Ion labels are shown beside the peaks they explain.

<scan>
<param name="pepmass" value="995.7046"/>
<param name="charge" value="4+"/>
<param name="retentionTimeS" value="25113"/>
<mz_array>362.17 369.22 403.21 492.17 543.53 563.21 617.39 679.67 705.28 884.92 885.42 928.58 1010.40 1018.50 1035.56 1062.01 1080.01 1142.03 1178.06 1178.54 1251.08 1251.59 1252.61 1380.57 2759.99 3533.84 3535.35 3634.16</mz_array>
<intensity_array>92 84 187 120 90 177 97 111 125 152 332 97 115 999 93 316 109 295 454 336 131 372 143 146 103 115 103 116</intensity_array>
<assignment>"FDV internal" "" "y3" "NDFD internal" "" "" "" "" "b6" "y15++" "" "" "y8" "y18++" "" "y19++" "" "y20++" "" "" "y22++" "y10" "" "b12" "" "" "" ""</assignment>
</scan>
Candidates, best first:
* LESMDEIANDFDVFAC[Carbamidomethyl]SPGLGAFELLKDETMMPMR (0.90)
Chemical formula: C172H267N41O57S5
Bonds covered: 10 of 34
Source protein: FAD dependent oxidoreductase domain-containing protein (TRIADDRAFT_64116, B3S2T6)
Precursor neutral mass: 3978.789 Da

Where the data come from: Sample source (organism): Trichoplax sp. H2. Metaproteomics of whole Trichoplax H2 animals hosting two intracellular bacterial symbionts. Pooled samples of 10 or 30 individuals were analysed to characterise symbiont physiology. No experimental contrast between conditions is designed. Conditions of this sample: material: whole animals. Protease used: trypsin. The spectra come from Q Exactive, and fragmentation was by HCD.